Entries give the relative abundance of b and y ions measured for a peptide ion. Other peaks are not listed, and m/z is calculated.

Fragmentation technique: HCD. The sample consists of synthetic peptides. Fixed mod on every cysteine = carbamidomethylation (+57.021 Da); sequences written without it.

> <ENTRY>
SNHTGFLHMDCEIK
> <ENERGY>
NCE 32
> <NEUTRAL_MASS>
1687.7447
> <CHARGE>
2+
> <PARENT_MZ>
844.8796
# mz	Relative intensity	Annotation
1249.570	100	y10+
932.396	83	y7+
1350.618	77	y11+
339.141	71	b3+
715.285	61	b12++
795.338	59	y6+
664.297	58	y5+
549.270	53	y4+
744.342	49	y12++
260.197	48	y2+
147.113	44	y1+
1045.480	44	y8+
440.189	40	b4+
644.279	38	b6+
757.363	32	b7+
1192.549	21	y9+
894.422	21	b8+
1429.562	20	b12+
1140.489	20	b10+
650.763	17	b11++
497.210	15	b5+
570.748	14	b10++
771.827	12	b13++
675.813	11	y11++
1025.462	10	b9+
202.082	8	b2+
801.364	6	y13++
447.714	5	b8++
389.239	5	y3+
1300.520	5	b11+
1542.646	5	b13+
1487.677	5	y12+
625.289	4	y10++
513.235	3	b9++

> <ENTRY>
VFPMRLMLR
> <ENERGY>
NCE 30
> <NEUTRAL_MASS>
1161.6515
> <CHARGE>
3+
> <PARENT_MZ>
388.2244
# mz	Relative intensity	Annotation
458.765	100	y7++
532.299	16	y8++
175.119	11	y1+
410.238	10	y6++
247.144	3	b2+
344.718	2	y5++
288.203	2	y2+
419.243	2	y3+

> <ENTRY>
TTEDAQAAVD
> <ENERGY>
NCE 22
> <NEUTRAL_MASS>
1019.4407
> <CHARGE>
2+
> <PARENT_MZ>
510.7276
# mz	Relative intensity	Annotation
788.342	100	b8+
233.113	51	y2+
134.045	43	y1+
717.305	32	b7+
375.187	12	y4+

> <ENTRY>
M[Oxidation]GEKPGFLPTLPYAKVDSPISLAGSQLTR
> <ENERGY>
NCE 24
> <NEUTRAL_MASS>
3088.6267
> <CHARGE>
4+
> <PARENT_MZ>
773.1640
# mz	Relative intensity	Annotation
661.363	100	y6+
732.400	53	y7+
952.018	25	y18++
594.310	25	b11++
620.990	22	b17+++
876.428	20	b8+
932.516	19	y9+
537.768	16	b10++
604.341	15	y5+
276.167	10	y2+
438.718	9	b8++
845.484	9	y8+
974.498	9	b18++
1079.566	9	b20++
1187.613	9	b11+
930.982	8	b17++
749.057	7	b21+++
1123.082	7	b21++
517.309	7	y4+
389.251	7	y3+
738.742	6	y21+++
571.830	6	y11++
466.762	6	y9++
423.246	6	y8++
175.119	6	y1+
366.704	5	y7++
763.344	5	b7+
1107.610	5	y21++
682.352	4	b19+++
487.244	4	b9++
1074.529	4	b10+
810.431	3	b23+++
858.449	3	b25+++
759.887	3	b14++
635.014	3	y18+++
720.047	2	b20+++
334.107	2	b3+
382.176	2	b7++
642.836	2	b12++
1243.654	2	b24++
972.512	2	b28+++
1008.560	2	y19++
650.001	2	b18+++
462.202	2	b4+
829.438	2	b24+++
205.064	1	b2+
1179.624	1	b22++
903.491	1	y17++
821.960	1	y16++
302.674	1	y5++
331.185	1	y6++
615.346	1	y12++

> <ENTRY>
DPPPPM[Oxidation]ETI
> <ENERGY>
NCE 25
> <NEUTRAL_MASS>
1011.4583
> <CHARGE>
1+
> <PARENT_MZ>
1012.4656
# mz	Relative intensity	Annotation
800.386	100	y7+
703.333	14	y6+
897.439	7	y8+
310.140	5	b3+
606.280	5	y5+
407.193	4	b4+
780.323	2	b7+
213.087	1	b2+

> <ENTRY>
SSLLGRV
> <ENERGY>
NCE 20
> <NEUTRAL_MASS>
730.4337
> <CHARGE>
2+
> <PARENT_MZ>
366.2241
# mz	Relative intensity	Annotation
444.293	100	y4+
557.377	67	y5+
331.209	64	y3+
175.071	29	b2+
279.192	24	y5++
288.155	17	b3+
644.409	8	y6+
322.708	3	y6++
401.239	3	b4+
614.362	1	b6+
307.685	1	b6++
274.187	1	y2+
222.650	1	y4++
118.086	1	y1+

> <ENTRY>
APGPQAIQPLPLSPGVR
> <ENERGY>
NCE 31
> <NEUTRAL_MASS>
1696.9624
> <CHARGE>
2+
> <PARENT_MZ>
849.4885
# mz	Relative intensity	Annotation
935.567	100	y9+
1063.626	44	y10+
725.430	31	y7+
1176.710	25	y11+
451.230	24	b5+
635.351	17	b7+
428.262	16	y4+
522.267	15	b6+
1247.747	14	y12+
813.970	14	y16++
763.410	13	b8+
226.119	10	b3+
515.294	9	y5+
1529.880	7	y15+
169.097	6	b2+
175.119	6	y1+
736.933	6	y14++
838.515	5	y8+
973.547	4	b10+
765.444	2	y15++
1472.858	2	y14+
1375.806	2	y13+
323.171	2	b4+
628.378	1	y6+
331.209	1	y3+
860.462	1	b9+
1270.715	1	b13+
274.187	1	y2+
1183.683	1	b12+

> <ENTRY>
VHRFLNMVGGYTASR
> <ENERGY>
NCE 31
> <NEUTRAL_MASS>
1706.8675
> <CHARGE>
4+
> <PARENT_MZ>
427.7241
# mz	Relative intensity	Annotation
333.185	100	b8+++
333.188	100	y3+
434.236	81	y4+
384.219	72	b6++
449.739	71	b7++
262.151	50	y2+
175.119	37	y1+
556.295	27	b10++
527.784	26	b9++
767.431	21	b6+
898.472	20	b7+
499.274	16	b8++
1111.583	13	b10+
237.135	10	b2+
217.622	9	y4++
711.342	9	y7+
393.236	6	b3+
653.388	5	b5+
597.299	4	y5+
540.304	4	b4+
327.198	4	b5++
270.656	2	b4++

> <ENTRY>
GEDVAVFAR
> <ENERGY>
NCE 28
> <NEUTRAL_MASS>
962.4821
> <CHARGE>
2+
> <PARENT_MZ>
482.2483
# mz	Relative intensity	Annotation
563.330	100	y5+
777.425	53	y7+
302.098	45	b3+
492.293	34	y4+
187.071	30	b2+
393.224	23	y3+
662.398	21	y6+
401.167	8	b4+
175.119	7	y1+
246.156	5	y2+
472.204	5	b5+

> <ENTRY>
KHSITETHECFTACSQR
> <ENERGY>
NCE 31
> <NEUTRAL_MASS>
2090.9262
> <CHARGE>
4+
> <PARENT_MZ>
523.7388
# mz	Relative intensity	Annotation
550.240	100	y4+
390.210	61	y3+
621.277	59	y5+
612.277	45	b10++
685.812	26	b11++
275.624	17	y4++
736.335	13	b12++
771.854	11	b13++
532.262	10	b9++
722.325	10	y6+
303.178	9	y2+
175.119	9	y1+
266.161	8	b2+
408.521	7	b10+++
491.226	7	b12+++
311.142	3	y5++
195.608	3	y3++
934.474	3	b8+
353.193	3	b3+
655.284	2	y16+++
1063.517	1	b9+
696.367	1	b6+
813.835	1	y13++
467.741	1	b8++
869.393	1	y7+
284.166	1	b5++
457.543	1	b11+++
355.177	1	b9+++

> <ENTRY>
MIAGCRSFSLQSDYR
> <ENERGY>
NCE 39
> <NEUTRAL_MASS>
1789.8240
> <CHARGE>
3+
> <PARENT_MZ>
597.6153
# mz	Relative intensity	Annotation
338.182	100	y2+
175.119	46	y1+
773.857	39	y13++
245.132	13	b2+
668.300	10	y5+
738.338	10	y12++
830.399	9	y14++
1102.516	8	y9+
868.416	8	y7+
540.241	5	y4+
781.384	5	y6+
1015.484	4	y8+
453.209	3	y3+